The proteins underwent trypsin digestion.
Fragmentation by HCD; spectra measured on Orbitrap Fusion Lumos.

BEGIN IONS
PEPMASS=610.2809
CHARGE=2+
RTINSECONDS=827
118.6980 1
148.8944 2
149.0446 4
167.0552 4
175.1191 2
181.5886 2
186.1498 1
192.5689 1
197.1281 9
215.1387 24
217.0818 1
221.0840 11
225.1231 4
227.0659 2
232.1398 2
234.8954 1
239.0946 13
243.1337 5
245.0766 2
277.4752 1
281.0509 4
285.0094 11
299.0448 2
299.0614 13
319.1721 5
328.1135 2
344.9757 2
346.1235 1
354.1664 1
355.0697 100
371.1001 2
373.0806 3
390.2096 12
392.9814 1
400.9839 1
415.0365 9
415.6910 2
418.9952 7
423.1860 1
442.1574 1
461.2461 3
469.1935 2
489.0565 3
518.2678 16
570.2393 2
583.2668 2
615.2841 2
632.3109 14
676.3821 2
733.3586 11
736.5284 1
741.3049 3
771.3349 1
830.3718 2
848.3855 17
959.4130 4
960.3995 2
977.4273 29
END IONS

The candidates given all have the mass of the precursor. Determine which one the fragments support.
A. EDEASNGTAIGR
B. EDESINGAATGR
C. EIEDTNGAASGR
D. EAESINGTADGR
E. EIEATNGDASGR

Choose C, EIEDTNGAASGR.

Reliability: confident, 99%
What each peak is:
- 175.1191: y1
- 215.1387: a2
- 217.0818: internal DT
- 225.1231: b2-H2O
- 227.0659: internal ED-H2O
- 232.1398: y2
- 243.1337: b2
- 245.0766: internal ED
- 319.1721: y3
- 328.1135: internal EDT-H2O
- 346.1235: internal EDT
- 354.1664: b3-H2O
- 390.2096: y4
- 415.6910: y9-H2O^2+
- 461.2461: y5
- 469.1935: b4-H2O
- 518.2678: y6
- 570.2393: b5-H2O
- 615.2841: y7-NH3
- 632.3109: y7
- 733.3586: y8
- 741.3049: b7-H2O
- 830.3718: y9-H2O
- 848.3855: y9
- 959.4130: y10-H2O
- 960.3995: y10-NH3
- 977.4273: y10